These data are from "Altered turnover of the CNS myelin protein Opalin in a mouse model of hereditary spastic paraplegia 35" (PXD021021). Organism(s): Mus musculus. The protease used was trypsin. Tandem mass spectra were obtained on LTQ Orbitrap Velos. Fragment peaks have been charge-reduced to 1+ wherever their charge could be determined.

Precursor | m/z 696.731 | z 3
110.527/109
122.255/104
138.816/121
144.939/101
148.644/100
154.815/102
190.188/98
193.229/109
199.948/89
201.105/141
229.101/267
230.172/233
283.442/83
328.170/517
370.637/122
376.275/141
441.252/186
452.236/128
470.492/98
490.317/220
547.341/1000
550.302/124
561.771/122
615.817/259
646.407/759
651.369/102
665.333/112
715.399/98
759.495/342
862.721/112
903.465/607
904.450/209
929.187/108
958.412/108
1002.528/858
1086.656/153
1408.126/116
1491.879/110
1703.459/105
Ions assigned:
376.275 → y1 +K(tmt)
490.317 → y2 +N
547.341 → y3 +G
646.407 → y4 +V
759.495 → y5 +L
1086.656 → y8 +PMV
715.399 → y11²⁺ +EDV
903.465 → b6
452.236 → b6²⁺
1002.528 → b7 +V
550.302 → b8²⁺ +P
615.817 → b9²⁺ +M
201.105 → internal PM-CO
229.101 → internal PM
328.170 → internal VPM
441.252 → internal PMVL
230.172 → intact tag
Plausible peptides:
1. VK(tmt)DSEDVPMVLVGNK(tmt): confident, 99%
Modifications: a TMT 6/10/11-plex tag on K2 and a TMT 6/10/11-plex tag on K15 | Calculated mass: 2087.1702 Da | Matched intensity: 71% | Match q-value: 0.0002 | Protein match: GTPase KRas (Kras, P32883) | Measured neutral mass: 2087.171 Da | Order not shown by the fragments: V1-S4, E5-D6